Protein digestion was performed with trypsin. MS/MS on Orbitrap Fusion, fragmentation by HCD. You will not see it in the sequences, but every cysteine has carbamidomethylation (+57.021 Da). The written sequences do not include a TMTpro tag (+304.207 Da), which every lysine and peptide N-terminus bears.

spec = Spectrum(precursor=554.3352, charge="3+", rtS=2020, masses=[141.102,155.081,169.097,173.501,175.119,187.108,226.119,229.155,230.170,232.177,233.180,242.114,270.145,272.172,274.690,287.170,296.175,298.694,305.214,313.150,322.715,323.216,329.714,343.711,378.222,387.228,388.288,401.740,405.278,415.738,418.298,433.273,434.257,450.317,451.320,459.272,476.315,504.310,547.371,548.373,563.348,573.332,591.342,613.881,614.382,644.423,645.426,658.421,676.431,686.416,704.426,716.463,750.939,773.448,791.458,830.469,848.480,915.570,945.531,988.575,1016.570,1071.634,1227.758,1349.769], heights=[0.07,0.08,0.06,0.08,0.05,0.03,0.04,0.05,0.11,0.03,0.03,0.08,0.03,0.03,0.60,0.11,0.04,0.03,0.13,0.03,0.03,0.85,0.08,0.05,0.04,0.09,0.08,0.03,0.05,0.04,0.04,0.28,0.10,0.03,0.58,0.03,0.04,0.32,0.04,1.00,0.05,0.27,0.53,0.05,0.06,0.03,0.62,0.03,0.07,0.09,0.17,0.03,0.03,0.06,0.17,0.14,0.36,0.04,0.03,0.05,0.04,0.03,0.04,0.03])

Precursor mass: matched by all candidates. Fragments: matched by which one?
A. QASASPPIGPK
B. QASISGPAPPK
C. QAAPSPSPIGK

Choice B (QASISGPAPPK). For the b and y ions, the match counts are 6 for A, 14 for B and 3 for C.

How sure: 0.99
Identified fragments: 141.10 -> PA-28 internal; 155.08 -> GP internal; 169.10 -> PA internal; 226.12 -> GPA internal; 242.11 -> SGP internal; 274.69 -> y2^2; 305.21 -> intact tag; 313.15 -> SGPA internal; 323.22 -> y3^2; 405.28 -> a1; 433.27 -> b1; 451.32 -> y1; 476.32 -> a2; 504.31 -> b2; 548.37 -> y2; 563.35 -> a3; 573.33 -> b3-18; 591.34 -> b3; 645.43 -> y3; 676.43 -> a4; 686.42 -> b4-18; 704.43 -> b4; 716.46 -> y4; 773.45 -> b5-18; 791.46 -> b5; 830.47 -> b6-18; 848.48 -> b6; 945.53 -> b7; 988.58 -> a8; 1016.57 -> b8